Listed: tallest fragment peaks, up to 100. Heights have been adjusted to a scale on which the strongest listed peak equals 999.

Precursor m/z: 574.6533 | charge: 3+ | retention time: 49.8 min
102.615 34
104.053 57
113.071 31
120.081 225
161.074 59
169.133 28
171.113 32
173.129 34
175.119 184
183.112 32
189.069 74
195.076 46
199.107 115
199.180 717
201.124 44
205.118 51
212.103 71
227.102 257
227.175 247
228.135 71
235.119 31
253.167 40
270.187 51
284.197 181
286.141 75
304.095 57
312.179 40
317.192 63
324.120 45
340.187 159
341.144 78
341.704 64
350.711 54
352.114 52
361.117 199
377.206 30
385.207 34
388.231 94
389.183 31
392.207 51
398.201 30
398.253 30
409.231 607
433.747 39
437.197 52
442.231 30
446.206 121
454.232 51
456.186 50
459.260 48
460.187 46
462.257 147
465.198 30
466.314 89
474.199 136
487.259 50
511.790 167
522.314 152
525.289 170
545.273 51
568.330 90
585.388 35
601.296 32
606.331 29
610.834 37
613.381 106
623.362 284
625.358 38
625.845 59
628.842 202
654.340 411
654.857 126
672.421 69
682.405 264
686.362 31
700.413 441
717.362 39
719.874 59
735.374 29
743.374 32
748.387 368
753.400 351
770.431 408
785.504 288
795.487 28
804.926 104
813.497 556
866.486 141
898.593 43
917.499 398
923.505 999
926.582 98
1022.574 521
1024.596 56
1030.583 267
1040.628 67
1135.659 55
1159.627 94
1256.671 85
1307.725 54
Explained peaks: 175.119 (y1+); 317.192 (y3+); 388.231 (y4+); 525.289 (y5+); 753.400 (y7+); 377.206 (y7++); 866.486 (y8+); 433.747 (y8++); 923.505 (y9+); 462.257 (y9++); 1022.574 (y10+); 511.790 (y10++); 1135.659 (y11+); 568.330 (y11++); 625.845 (y12++); 719.874 (y14++); 748.387 (y15++); 804.926 (y16++); 227.175 (b2+); 284.197 (b3+); 199.180 (a2+); 286.141 (internal GDI); 304.095 (internal MGD); 361.117 (internal GMGD); 385.207 (internal GDIV); 104.053 (immonium M)
ID: ILGMGDIVGLVEHAAAR
Assignment confidence: 99%
Monoisotopic mass: 1720.9294 Da
Matched intensity: 39%
Bond coverage: 13 of 16
Protein's organism: Akkermansia muciniphila
Order taken from the database: M4-G5, V11-E12
Another precursor seems to contribute: LRPVFSIINPELFFTLPHR/4 at m/z 574.83, with 312.179 (y2+); 409.231 (y3+); 466.314 (b4+); 522.314 (y4+); 613.381 (b5+); 623.362 (y5+); 700.413 (b6+); 770.431 (y6+); 813.497 (b7+); 917.499 (y7+); 926.582 (b8+); 1030.583 (y8+); 1040.628 (b9+); 1159.627 (y9+); 1256.671 (y10+)

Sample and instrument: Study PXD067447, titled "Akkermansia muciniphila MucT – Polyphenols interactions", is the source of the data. The origin of the sample is Akkermansia muciniphila ATCC BAA-835. The sample: strain: MucT (ATCC BAA-835); material: cells; medium: basal medium; treatment: vehicle control; time: 21 h. The proteins underwent trypsin digestion. The fragmentation method was HCD, and the measurements were made on Orbitrap Exploris 480.